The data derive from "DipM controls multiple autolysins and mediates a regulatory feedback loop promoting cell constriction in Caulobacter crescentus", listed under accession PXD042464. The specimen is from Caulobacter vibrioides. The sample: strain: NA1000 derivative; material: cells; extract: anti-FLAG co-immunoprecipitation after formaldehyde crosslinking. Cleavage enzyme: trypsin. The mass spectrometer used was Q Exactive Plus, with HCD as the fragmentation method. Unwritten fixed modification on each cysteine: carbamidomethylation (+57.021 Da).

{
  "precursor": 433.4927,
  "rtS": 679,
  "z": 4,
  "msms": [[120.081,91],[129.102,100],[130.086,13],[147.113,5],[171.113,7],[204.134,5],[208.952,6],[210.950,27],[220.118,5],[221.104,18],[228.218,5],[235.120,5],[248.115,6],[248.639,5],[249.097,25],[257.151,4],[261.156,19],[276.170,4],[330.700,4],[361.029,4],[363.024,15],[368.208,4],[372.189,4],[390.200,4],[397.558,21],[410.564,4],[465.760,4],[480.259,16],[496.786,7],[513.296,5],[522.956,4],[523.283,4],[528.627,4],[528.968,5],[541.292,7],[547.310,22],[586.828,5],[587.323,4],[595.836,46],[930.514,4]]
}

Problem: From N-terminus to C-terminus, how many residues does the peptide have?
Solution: The peptide is 15 residues long.

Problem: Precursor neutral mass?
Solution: Using (m/z − 1.00728) × 4, the mass is 1729.942 Da.

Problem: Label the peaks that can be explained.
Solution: 120.081 -> imm. F | 129.102 -> y1-H2O+ | 130.086 -> y1-NH3+ | 147.113 -> y1+ | 204.134 -> y2+ | 235.120 -> int(HP) | 261.156 -> y3+ | 276.170 -> b2+ | 372.189 -> y4-H2O+ | 390.200 -> y4+ | 397.558 -> y11+++ | 496.786 -> y9++ | 513.296 -> a4+ | 523.283 -> b4-H2O+ | 528.627 -> y14+++ | 541.292 -> b4+ | 547.310 -> y10++ | 586.828 -> y11-H2O++ | 587.323 -> y11-NH3++ | 595.836 -> y11++

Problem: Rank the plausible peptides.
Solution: FKQHPTVRPHLEGGK (prob. 0.99)

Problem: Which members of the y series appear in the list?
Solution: y1, y2, y3, y4, y9, y10, y11 and y14.

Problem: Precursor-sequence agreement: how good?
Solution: The theoretical m/z is 433.4917, which gives an error of +2.3 ppm.

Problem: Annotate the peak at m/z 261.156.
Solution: Peak m/z 261.156 -> y3+: the last 3 residues (GGK), charge 1+.